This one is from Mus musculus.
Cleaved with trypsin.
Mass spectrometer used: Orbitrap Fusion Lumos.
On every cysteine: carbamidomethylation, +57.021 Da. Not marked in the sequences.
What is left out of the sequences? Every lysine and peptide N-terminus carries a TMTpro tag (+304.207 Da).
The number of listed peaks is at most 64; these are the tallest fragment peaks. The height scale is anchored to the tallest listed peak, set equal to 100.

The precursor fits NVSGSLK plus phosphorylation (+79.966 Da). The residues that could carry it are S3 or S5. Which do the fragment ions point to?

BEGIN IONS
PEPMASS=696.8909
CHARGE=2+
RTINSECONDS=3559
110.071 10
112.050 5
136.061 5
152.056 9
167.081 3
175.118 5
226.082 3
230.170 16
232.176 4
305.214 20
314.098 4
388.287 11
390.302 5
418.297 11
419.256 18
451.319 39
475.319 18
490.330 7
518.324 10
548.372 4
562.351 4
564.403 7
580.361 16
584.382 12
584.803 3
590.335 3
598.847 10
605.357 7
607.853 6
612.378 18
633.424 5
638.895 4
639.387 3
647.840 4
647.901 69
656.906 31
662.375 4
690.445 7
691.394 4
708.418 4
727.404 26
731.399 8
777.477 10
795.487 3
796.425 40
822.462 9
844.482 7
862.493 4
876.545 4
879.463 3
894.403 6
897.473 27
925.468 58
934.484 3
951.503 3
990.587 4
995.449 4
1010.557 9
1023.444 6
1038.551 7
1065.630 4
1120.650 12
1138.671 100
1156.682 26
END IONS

The modification must be on S5, not on S3, to fit b3 at 605.357 and b4 at 662.375. The modification is located at S5, i.e. NVSGS[+79.9663]LK.

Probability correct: 99%
Peaks accounted for:
- precursor-H3PO4^2+, 647.90
- y1, 451.32
- intact tag, 305.21
- b1, 419.26
- b2, 518.32
- y5-H3PO4, 777.48
- y3, 731.40
- b6-H3PO4, 844.48
- y2, 564.40
- y4-H3PO4, 690.45
- a2, 490.33
- b3, 605.36
- y3-H3PO4, 633.42
- y6-H3PO4, 876.55
- b4, 662.38